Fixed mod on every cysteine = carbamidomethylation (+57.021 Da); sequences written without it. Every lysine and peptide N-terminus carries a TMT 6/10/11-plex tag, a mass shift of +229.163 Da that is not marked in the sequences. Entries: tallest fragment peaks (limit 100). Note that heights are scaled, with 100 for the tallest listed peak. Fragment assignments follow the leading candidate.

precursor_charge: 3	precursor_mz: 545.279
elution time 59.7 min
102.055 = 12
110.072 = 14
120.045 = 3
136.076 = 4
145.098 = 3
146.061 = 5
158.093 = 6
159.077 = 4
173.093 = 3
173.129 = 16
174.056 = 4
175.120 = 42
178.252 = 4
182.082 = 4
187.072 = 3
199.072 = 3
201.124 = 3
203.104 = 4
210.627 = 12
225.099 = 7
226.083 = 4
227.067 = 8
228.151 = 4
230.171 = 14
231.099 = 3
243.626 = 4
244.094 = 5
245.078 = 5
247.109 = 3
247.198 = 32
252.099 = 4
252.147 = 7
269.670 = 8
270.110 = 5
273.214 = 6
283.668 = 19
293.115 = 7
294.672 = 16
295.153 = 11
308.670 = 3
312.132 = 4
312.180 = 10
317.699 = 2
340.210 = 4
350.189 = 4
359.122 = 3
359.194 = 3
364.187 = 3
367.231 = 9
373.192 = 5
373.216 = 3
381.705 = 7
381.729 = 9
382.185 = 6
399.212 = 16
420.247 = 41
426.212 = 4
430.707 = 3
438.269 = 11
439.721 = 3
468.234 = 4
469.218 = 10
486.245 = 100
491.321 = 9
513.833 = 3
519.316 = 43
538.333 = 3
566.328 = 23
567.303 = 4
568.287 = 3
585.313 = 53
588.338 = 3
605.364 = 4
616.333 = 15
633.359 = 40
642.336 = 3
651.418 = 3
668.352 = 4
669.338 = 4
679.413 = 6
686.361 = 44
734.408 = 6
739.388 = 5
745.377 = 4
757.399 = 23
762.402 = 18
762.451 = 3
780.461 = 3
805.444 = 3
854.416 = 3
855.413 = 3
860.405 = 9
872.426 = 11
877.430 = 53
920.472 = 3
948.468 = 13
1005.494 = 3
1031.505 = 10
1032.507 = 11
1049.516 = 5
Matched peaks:
ion	m/z
y1	175.12
y2	312.18
y3	399.21
y4	486.25
y4++	243.63
y5	585.31
y6	686.36
y7	757.40
y8	872.43
b1	420.25
b2	519.32
b3	633.36
b4	762.40
b5	877.43
b6	948.47
b7	1049.52
y1-NH3	158.09
y2-NH3	295.15
y3-NH3	382.19
y4-H2O	468.23
y4-NH3	469.22
y5-H2O	567.30
y5-NH3	568.29
y6-H2O	668.35
y6-NH3	669.34
y7-H2O	739.39
y8-H2O	854.42
b3-NH3	616.33
b4-NH3	745.38
b5-NH3	860.41
b7-H2O	1031.51
a2	491.32
a3	605.36
a4	734.41
a6	920.47
int AT-CO	145.10
int DA-CO	159.08
int AT	173.09
int TV-CO	173.13
int DA	187.07
int TV	201.12
int SH	225.10
int NE-H2O	226.08
int ED-H2O	227.07
int NE	244.09
int ED	245.08
int SSH	312.13
int NED	359.12
int ATVS	359.19
immonium E	102.06
immonium H	110.07
cleaved tag	230.17
y8-H2O isotope	855.41
b7-H2O isotope	1032.51
ID: W[Trp->Kynurenin]VNEDATVSSHR
ID confidence: 0.90
Chemical formula: C66[13C]4H109N20[15N]O24 | Theoretical neutral mass: 1632.8059 Da | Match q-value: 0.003 | Stretches of unproven order: none

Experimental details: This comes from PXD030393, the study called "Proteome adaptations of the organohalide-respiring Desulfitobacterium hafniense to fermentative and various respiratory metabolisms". Sample from Desulfitobacterium hafniense DCB-2. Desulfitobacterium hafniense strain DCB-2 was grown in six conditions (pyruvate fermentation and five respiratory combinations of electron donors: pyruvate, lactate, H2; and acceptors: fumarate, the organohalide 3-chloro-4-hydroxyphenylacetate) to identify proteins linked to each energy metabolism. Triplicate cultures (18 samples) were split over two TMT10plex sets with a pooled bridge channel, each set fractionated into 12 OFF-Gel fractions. Proteolysis was carried out with trypsin. Fragmentation was carried out by HCD, with Orbitrap Fusion Lumos as the instrument.